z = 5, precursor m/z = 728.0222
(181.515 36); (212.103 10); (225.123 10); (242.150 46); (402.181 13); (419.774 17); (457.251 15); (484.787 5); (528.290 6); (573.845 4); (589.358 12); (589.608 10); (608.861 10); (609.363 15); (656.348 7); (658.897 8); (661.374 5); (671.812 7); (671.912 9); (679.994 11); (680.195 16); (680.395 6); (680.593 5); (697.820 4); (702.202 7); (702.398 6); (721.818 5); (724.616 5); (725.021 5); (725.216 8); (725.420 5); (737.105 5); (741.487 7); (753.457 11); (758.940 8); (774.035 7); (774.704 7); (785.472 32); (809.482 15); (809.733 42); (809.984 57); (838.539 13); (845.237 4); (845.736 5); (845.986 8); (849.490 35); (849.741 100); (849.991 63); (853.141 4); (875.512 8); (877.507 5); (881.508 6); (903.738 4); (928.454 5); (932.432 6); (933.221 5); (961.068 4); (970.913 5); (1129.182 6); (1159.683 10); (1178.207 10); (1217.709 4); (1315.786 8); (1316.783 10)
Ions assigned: {"242.150": "b(2)", "785.472": "y(22)(3+)", "419.774": "y(8)(2+)", "402.181": "b(3)", "838.539": "y(8)", "753.457": "y(14)-H2O(2+)", "225.123": "b(2)-NH3", "1159.683": "y(11)", "741.487": "y(7)", "1129.182": "y(21)(2+)", "933.221": "y(26)(3+)", "970.913": "y(27)(3+)", "724.616": "p-NH3(5+)"}
What it could be: {"LQC(+57.02)PNLLDSKIPPLKVAPQHVKPSHPPIASLLK": "strong"}
Chemical formula: C167H279N45O43S
Bond coverage: 9 of 32
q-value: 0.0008
Protein: Dynein regulatory complex subunit 6 (DRC6, A8JHD7)
Order taken from the database: L1-Q2, P4-L6, D8-I11, P13-K22, P23-H25, P27-K33

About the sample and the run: The origin of the sample is Chlamydomonas reinhardtii. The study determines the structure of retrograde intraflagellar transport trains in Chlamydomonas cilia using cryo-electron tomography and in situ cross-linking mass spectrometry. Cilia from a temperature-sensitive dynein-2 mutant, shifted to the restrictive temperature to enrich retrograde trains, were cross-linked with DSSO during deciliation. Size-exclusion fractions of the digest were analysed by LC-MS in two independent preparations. Sample conditions: strain: CC-4422 (dhc1b-3, mt+); genotype: dhc1b-3 temperature-sensitive dynein-2 heavy chain mutant; material: cilia; treatment: 34 °C for 10 hours, in situ DSSO cross-linking; medium: Tris-acetate-phosphate (TAP); extract: DSSO cross-linked peptides, size exclusion chromatography fraction; fraction: SEC B2. Enzyme: trypsin. For these measurements the instrument was Orbitrap Eclipse.